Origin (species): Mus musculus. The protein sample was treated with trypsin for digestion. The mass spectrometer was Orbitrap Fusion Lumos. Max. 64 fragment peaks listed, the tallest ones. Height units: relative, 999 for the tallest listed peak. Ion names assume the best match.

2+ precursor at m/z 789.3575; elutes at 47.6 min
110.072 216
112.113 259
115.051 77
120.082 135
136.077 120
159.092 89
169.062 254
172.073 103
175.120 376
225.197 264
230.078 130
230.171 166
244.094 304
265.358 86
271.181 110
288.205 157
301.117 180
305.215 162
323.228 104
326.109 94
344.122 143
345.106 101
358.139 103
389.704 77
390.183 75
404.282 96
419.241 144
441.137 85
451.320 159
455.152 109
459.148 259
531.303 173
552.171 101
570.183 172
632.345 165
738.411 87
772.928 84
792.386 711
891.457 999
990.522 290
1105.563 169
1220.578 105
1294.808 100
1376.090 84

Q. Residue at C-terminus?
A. R (arginine).

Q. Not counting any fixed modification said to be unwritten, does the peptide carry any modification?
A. Yes, list acetylation on the N-terminus and carbamidomethylation on C10.

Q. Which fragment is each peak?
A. GG internal (115.05), immonium W (159.09), b2-18 (169.06), GGG internal (172.07), y1 (175.12), GGD internal (230.08), b3 (244.09), y2-17 (271.18), y2 (288.21), b4 (301.12), GGDD internal (345.11), b5 (358.14), b6-18 (455.15), y4 (531.30), b7-18 (570.18), y6 (792.39), y7 (891.46), y8 (990.52), y9 (1105.56), y10 (1220.58)

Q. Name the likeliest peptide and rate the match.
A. [Acetyl]-SGGGGDDVVC[Carbamidomethyl]TGWLR 0.99

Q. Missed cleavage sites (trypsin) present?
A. None were missed.